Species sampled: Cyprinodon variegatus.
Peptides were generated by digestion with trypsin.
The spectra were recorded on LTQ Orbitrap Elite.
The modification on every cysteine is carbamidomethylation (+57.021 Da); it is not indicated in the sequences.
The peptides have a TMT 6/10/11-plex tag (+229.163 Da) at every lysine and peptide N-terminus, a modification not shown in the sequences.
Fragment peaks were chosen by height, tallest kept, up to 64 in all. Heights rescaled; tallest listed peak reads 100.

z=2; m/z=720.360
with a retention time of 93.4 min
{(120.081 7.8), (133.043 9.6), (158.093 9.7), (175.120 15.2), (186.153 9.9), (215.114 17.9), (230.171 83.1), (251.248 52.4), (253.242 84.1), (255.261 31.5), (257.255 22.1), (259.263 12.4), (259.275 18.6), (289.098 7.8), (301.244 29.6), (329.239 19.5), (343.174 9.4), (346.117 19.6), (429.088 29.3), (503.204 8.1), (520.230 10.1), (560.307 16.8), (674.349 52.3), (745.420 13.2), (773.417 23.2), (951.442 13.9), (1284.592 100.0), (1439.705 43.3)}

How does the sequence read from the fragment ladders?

Precursor (2+) at m/z 720.360: neutral mass 1438.705 Da.

y series read C-terminus first; origin at water plus a proton (19.018):
y1 175.120: +156.102 = R
y? 520.230: +345.110 = a stretch that the mass alone does not identify
y? 951.442: +431.212 = a stretch that the mass alone does not identify
Gap from the last y ion to MH+: 488.27 = tentatively C(+57.02) + V, or M + Q, after taking off the terminal +229.16, order unknown

b series read N-terminus first; origin at a proton (1.007):
b1 329.239: +328.232 = V with the terminal +229.16
b3 560.307: +231.068 = tentatively A + C(+57.02), order unknown
b4 674.349: +114.042 = N
b5 773.417: +99.068 = V

Between the cleavages of b 329.239 and y 951.442, by the precursor mass: 160.04 = C(+57.02)
Between the cleavages of b 560.307 and y 951.442, by the precursor mass: 71.03 = A
Between the cleavages of b 773.417 and y 520.230, by the precursor mass: 147.07 = F

Sequence with mass gaps: VCANVF[345.110]R.

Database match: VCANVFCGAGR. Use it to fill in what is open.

Gap 345.110 -> C(+57.02)GAG (345.111)
Its calculated mass is 1438.701 Da, and the precursor gives 1438.705.

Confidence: confident
Peak labels: 120.081: immonium F, 133.043: immonium C(cam), 158.093: y1-NH3, 175.120: y1, 215.114: y2-NH3, 230.171: cleaved tag, 289.098: CGA internal, 301.244: a1, 329.239: b1, 343.174: y4-NH3, 346.117: CAN internal, 503.204: y5-NH3, 520.230: y5, 560.307: b3, 674.349: b4, 745.420: a5, 773.417: b5, 951.442: y9, 1439.705: parent